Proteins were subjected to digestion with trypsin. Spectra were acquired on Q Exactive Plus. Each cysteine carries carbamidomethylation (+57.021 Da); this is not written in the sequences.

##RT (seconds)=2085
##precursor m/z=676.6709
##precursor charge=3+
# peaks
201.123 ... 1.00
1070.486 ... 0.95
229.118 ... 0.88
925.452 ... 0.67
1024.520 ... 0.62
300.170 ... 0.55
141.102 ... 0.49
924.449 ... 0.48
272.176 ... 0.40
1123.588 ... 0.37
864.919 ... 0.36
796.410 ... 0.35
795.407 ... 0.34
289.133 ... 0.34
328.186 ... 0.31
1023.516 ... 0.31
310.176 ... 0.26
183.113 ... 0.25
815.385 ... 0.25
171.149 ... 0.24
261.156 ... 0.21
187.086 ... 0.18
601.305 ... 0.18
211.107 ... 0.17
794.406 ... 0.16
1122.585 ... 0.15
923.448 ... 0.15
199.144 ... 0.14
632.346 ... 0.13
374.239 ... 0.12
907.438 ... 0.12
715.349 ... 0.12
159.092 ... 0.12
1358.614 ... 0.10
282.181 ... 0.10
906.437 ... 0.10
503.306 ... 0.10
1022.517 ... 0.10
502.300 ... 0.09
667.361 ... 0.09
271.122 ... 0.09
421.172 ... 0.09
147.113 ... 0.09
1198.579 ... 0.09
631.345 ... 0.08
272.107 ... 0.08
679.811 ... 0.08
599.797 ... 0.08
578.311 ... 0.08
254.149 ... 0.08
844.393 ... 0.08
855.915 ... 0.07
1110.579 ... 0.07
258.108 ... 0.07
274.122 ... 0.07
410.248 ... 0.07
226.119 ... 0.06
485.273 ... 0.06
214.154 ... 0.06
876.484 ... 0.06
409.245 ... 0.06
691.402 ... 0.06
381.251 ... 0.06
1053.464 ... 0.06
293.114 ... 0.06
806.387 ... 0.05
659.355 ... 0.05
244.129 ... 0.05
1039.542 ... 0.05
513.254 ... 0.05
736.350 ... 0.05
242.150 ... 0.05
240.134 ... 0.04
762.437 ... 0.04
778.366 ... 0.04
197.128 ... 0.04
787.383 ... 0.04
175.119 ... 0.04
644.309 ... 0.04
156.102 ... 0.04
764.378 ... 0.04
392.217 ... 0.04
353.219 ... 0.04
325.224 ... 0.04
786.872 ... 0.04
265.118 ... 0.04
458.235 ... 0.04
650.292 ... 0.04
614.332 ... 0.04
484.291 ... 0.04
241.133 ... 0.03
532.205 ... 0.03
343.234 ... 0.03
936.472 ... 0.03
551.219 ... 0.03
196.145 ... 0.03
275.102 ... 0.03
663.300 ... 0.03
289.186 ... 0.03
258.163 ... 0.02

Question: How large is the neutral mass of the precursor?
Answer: 2026.991 Da = 3 × (m/z − 1.00728).

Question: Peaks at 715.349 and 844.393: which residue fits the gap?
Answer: The residue matching the gap of 129.044 is glutamate (E), residue mass 129.043.

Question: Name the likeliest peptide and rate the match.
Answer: LWVGTICKPEENPNTNR
Reliability: secure

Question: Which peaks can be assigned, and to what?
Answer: 175.119 y1; 601.305 y5; 715.349 y6; 844.393 y7; 1070.486 y9; 1198.579 y10; 599.797 y10^2+; 1358.614 y11; 679.811 y11^2+; 736.350 y12^2+; 786.872 y13^2+; 815.385 y14^2+; 864.919 y15^2+; 300.170 b2; 1053.464 y9-NH3; 778.366 y13-NH3^2+; 806.387 y14-H2O^2+; 855.915 y15-H2O^2+; 272.176 a2; 159.092 immonium W
Another precursor seems to contribute: EVVVEYEQLNK, charge 2, m/z 675.35; its peaks: 147.113 y1; 229.118 b2; 261.156 y2; 328.186 b3; 374.239 y3; 502.300 y4; 631.345 y5; 794.406 y6; 923.448 y7; 1022.517 y8